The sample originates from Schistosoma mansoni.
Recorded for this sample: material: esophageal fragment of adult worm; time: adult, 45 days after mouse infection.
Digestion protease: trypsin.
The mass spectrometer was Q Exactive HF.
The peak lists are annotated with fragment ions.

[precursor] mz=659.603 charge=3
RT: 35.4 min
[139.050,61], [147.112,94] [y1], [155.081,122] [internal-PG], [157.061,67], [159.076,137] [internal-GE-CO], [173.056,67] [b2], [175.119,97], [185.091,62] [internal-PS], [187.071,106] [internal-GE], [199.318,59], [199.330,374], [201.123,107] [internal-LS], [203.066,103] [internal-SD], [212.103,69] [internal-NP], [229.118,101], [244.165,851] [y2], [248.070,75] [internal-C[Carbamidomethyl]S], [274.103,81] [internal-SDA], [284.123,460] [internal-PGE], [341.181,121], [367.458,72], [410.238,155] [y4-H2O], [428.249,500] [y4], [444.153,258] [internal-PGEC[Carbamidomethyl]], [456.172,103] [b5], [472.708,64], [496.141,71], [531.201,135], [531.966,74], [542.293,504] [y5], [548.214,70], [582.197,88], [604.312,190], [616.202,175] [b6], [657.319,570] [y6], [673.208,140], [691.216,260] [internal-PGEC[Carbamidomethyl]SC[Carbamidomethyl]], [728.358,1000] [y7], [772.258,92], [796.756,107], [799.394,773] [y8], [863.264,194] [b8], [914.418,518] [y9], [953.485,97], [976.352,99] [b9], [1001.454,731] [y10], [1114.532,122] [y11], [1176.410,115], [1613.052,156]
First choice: GDPGEC[Carbamidomethyl]SC[Carbamidomethyl]LSDAADNPSPK
ID confidence: very strong, 99%
Not ruled out: none close
Mods: carbamidomethylation on C6 and carbamidomethylation on C8
Elemental formula: C77H121N23O34S2
Theoretical neutral mass: 1975.7888 Da
Matched intensity: 78%
Bonds covered: 13 of 18
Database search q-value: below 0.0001
Order not shown by the fragments: G1-D2, P3-E5, S7-C8, P16-S17